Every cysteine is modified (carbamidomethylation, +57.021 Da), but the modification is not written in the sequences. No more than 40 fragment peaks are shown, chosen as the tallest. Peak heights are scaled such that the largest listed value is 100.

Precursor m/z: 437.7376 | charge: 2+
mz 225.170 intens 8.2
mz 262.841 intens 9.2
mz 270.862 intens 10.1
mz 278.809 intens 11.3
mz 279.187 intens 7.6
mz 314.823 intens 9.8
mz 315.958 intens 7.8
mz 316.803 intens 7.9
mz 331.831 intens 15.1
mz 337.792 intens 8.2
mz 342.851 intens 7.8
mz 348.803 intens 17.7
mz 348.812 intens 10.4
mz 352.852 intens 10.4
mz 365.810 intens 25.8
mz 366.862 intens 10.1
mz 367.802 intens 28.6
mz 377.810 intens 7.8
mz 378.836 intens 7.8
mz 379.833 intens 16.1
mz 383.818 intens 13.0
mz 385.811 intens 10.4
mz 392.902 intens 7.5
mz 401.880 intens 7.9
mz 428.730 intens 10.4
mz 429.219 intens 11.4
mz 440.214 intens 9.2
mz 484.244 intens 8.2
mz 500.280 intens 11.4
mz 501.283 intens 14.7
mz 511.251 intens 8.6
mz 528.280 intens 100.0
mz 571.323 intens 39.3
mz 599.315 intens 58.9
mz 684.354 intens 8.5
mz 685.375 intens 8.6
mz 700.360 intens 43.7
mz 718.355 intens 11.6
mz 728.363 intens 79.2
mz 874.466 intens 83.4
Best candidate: RIEEAEK, probability 0.80; else LREEAEK, probability 0.05
The fragments do not clearly separate these candidates.
Measured neutral mass: 873.461 Da
Peak assignments, taking the likeliest candidate:
- y6, 718.355
- b4, 528.280
- b5, 599.315
- b6, 728.363
- y6-18, 700.360
- b4-17, 511.251
- a4, 500.280
- a5, 571.323
- parent-18^2+, 428.730
- parent-17^2+, 429.219
- parent, 874.466

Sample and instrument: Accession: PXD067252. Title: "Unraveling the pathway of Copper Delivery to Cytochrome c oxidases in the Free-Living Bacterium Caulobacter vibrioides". The sample is from Caulobacter vibrioides NA1000. Sample details: strain: NA1000; material: whole cells. Proteolytic enzyme: trypsin. Spectra from timsTOF Pro.